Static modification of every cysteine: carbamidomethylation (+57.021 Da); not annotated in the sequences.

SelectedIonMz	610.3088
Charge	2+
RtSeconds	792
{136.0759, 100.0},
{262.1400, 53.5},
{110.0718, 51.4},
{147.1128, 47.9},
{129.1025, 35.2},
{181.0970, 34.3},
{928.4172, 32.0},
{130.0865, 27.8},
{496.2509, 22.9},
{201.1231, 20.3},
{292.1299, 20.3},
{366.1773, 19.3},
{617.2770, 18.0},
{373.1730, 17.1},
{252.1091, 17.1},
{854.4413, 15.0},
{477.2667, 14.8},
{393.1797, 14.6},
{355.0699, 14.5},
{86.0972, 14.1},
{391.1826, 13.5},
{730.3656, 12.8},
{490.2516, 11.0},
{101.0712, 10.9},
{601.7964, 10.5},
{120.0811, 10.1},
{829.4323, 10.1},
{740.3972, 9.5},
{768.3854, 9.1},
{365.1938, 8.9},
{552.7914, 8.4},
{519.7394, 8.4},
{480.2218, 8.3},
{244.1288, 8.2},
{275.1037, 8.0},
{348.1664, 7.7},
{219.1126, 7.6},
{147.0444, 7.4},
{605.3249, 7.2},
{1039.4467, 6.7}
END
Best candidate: DLHNHLVEDK (confidence 99%)
Theoretical neutral mass: 1218.5993 Da
Order taken from the database: none
Fragment annotation:
- 262.14: y2
- 110.07: imm. H
- 147.11: y1
- 129.10: y1-18
- 130.09: y1-17
- 496.25: y8^2+
- 201.12: a2
- 366.18: b3
- 617.28: b5
- 373.17: y3-18
- 252.11: int. HN
- 854.44: y7
- 86.10: imm. L/I
- 391.18: y3
- 730.37: b6
- 490.25: y4
- 601.80: precursor-17^2+
- 829.43: b7
- 740.40: y6
- 365.19: int. LHN
- 552.79: y9^2+
- 480.22: b4
- 244.13: y2-18
- 348.17: b3-18
Probable second peptide in the scan: YQCYQSGSVK, charge 2, m/z 610.27; its peaks: b2 292.13, y5 477.27, y6 605.32, y7 768.39, y8 928.42

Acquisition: Proteolysis was carried out with trypsin. The experiment used HCD for fragmentation.